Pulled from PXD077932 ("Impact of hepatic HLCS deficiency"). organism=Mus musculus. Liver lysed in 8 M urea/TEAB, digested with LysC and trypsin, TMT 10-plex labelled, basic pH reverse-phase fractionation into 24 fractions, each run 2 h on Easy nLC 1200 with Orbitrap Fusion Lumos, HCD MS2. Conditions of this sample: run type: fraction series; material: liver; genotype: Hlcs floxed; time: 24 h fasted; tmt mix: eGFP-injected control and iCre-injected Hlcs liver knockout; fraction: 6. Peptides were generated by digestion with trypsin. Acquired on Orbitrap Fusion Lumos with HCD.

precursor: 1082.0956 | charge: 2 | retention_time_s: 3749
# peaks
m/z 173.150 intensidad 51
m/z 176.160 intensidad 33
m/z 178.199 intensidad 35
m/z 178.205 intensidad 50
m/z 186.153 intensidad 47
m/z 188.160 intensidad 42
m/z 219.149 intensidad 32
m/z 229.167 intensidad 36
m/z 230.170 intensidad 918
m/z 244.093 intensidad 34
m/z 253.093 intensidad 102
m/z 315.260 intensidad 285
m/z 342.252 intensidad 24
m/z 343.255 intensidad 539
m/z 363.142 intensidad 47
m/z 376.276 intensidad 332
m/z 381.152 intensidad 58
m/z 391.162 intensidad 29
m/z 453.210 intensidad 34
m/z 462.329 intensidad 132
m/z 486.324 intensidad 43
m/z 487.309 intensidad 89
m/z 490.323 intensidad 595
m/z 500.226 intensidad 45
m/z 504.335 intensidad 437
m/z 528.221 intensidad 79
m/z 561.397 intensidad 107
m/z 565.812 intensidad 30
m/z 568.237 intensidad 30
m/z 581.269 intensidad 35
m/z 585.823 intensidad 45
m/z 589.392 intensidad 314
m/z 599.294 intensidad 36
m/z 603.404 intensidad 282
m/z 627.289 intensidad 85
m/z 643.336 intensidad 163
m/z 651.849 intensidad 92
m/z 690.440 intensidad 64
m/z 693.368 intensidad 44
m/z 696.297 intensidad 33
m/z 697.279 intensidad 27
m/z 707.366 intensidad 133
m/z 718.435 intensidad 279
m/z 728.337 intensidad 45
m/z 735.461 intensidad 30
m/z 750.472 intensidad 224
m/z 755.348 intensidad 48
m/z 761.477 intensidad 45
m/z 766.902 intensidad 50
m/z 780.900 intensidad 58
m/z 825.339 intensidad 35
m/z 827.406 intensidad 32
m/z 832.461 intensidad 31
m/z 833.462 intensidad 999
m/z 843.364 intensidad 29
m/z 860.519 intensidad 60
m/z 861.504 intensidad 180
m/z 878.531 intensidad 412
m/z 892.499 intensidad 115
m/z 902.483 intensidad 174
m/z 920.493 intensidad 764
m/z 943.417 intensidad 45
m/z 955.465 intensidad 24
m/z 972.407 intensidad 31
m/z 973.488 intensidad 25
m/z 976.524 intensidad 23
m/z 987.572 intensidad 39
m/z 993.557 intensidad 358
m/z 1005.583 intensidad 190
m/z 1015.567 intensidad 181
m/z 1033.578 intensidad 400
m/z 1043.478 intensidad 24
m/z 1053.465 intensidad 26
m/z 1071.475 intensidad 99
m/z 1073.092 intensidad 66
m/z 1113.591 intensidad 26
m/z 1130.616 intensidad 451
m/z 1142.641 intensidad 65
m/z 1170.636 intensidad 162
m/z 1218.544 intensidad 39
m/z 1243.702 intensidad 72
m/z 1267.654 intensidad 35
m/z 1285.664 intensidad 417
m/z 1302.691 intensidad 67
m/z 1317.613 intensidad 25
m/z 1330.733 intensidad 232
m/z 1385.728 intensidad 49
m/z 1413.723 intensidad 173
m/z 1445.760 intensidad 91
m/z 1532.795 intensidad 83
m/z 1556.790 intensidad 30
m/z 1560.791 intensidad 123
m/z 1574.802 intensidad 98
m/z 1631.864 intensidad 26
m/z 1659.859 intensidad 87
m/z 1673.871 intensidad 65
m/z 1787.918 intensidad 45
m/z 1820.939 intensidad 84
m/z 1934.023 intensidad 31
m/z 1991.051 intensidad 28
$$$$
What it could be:
1. [TMT6plex]-LFVEDSIHDQFVQK[TMT6plex], 0.99
Theoretical neutral mass: 2162.1777 Da
Backbone bonds with an ion: 13 of 13
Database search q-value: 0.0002
Peak labels: 376.28 y1 +K[TMT6plex], 504.34 y2 +Q, 603.40 y3 +V, 750.47 y4 +F, 878.53 y5 +Q, 993.56 y6 +D, 1130.62 y7 +H, 565.81 y7^2, 1243.70 y8 +I, 1330.73 y9 +S, 1445.76 y10 +D, 1574.80 y11 +E, 1673.87 y12 +V, 1820.94 y13 +F, 343.26 b1 +[TMT6plex]-L, 490.32 b2 +F, 589.39 b3 +V, 718.44 b4 +E, 833.46 b5 +D, 920.49 b6 +S, 1033.58 b7 +I, 1170.64 b8 +H, 585.82 b8^2, 1285.66 b9 +D, 643.34 b9^2, 1413.72 b10 +Q, 707.37 b10^2, 1560.79 b11 +F, 780.90 b11^2, 1659.86 b12 +V, 1787.92 b13 +Q, 486.32 y2-18, 487.31 y2-17, 861.50 y5-17, 976.52 y6-17, 1113.59 y7-17, 1556.79 y11-18, 902.48 b6-18, 1015.57 b7-18, 1267.65 b9-18, 315.26 a1, 462.33 a2, 561.40 a3, 690.44 a4, 892.50 a6, 1005.58 a7, 1142.64 a8, 1385.73 a10, 1532.80 a11, 1631.86 a12, 1073.09 parent-18^2, 244.09 int. DQ, 253.09 int. HD, 381.15 int. HDQ, 391.16 int. DQF, 453.21 int. DSIH, 528.22 int. HDQF, 230.17 whole tag